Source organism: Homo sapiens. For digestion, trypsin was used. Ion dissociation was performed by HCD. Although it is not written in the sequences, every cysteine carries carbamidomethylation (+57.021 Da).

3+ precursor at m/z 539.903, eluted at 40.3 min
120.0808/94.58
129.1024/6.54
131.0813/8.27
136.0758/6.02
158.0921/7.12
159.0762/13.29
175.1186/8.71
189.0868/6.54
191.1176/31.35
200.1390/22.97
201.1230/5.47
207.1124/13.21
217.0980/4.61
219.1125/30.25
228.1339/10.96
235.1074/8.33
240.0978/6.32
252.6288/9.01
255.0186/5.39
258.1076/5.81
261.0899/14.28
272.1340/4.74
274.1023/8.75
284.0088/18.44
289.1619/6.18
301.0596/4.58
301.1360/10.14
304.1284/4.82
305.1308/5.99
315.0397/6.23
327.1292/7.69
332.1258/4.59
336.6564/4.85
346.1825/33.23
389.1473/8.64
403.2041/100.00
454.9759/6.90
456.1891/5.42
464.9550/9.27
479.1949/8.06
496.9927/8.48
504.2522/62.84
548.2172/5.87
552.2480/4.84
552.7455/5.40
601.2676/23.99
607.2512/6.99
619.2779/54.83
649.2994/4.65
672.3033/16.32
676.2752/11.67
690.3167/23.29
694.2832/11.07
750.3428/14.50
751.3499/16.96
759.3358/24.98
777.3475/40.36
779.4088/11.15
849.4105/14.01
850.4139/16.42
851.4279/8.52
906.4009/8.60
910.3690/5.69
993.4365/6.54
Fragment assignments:
175.1186	y1
289.1619	y3
346.1825	y4
403.2041	y5
504.2522	y6
252.6288	y6^2+
619.2779	y7
690.3167	y8
777.3475	y9
219.1125	b2
479.1949	b4
607.2512	b5
694.2832	b6
158.0921	y1-17
272.1340	y3-17
601.2676	y7-18
301.1360	y7-18^2+
672.3033	y8-18
336.6564	y8-18^2+
759.3358	y9-18
906.4009	y10-18
993.4365	y11-18
676.2752	b6-18
910.3690	b8-18
191.1176	a2
131.0813	int(SA-28)
159.0762	int(SA)
207.1124	int(SF-28)
217.0980	int(SF-18)
235.1074	int(SF)
240.0978	int(EQ-18)
258.1076	int(EQ)
261.0899	int(ME)
274.1023	int(SAD)
332.1258	int(AME)
389.1473	int(MEQ)
120.0808	immonium F
Candidate: FAMEQSFSADTGGGGR, 99%
Formula: C67H100N20O25S | Monoisotopic mass: 1616.6889 Da | Explained intensity: 75% | Precursor neutral mass: 1616.687 Da | Residues whose order the peaks leave open: F1-A2, M3-E4